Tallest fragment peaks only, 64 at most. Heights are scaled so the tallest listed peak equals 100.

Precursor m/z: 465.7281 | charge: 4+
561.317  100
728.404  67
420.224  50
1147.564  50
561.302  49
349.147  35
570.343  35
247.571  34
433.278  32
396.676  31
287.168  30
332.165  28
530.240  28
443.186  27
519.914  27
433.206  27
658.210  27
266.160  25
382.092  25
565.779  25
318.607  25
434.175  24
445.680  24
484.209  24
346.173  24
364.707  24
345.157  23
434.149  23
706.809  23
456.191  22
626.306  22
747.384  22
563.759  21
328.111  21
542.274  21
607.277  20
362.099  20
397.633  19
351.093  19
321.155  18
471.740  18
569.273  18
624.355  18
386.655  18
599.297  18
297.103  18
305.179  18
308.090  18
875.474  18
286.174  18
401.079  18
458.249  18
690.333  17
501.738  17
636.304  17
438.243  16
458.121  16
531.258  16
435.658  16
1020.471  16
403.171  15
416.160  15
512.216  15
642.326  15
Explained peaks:
287.168	y(3)-H2O
305.179	y(3)
364.707	y(7) 2+
433.278	y(4)
438.243	y(8) 2+
565.779	y(11)-H2O 2+
570.343	y(5)
624.355	y(6)-NH3
728.404	y(7)
875.474	y(8)
Match: VAGGYYTTDGFSAHKTGK
P(correct): 0.90
PTMs: none
Monoisotopic mass: 1858.8850 Da
Matched intensity: 18%
Cleavages seen: 5 of 17
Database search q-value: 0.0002
Source protein: Vitamin B12 receptor (CCNA_01826, A0A0H3C7I0)

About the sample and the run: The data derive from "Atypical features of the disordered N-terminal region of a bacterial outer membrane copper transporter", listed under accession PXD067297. organism=Caulobacter vibrioides NA1000. The sample: strain: NA1000; medium: PYE. Digestion of the proteins employed trypsin. Measured on timsTOF Pro.